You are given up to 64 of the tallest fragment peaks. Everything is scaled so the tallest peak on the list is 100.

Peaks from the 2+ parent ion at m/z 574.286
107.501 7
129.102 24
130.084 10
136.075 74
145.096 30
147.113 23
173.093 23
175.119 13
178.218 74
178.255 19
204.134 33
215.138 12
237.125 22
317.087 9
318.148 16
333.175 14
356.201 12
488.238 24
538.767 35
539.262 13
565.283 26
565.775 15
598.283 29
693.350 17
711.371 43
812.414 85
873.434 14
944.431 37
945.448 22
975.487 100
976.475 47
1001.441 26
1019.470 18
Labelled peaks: 147.113: y1, 204.134: y2, 598.283: y6, 711.371: y7, 812.414: y8, 975.487: y9, 488.238: y9++, 538.767: y10++, 173.093: b2, 944.431: b9, 1001.441: b10, 129.102: y1-H2O, 130.084: y1-NH3, 693.350: y7-H2O, 318.148: b3-H2O, 145.096: a2, 565.283: parent-H2O++, 565.775: parent-NH3++, 215.138: int TL, 136.075: Imm-Y
Putative peptide: ATYTLSGVEGK with a sodium ion in place of a proton (+21.982 Da) (unlocalised) - probable
Protein: Uncharacterized protein (I4F81_007518, A0ACC3C4B0) | Protein positions: 399-409 | Precursor neutral mass: 1146.557 Da

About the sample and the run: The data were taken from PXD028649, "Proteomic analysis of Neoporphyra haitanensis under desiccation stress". Sample organism: Pyropia haitanensis. The sample: material: thalli; treatment: hydrated (control). Proteolytic enzyme: trypsin. Acquisition: HCD on Orbitrap Fusion Lumos.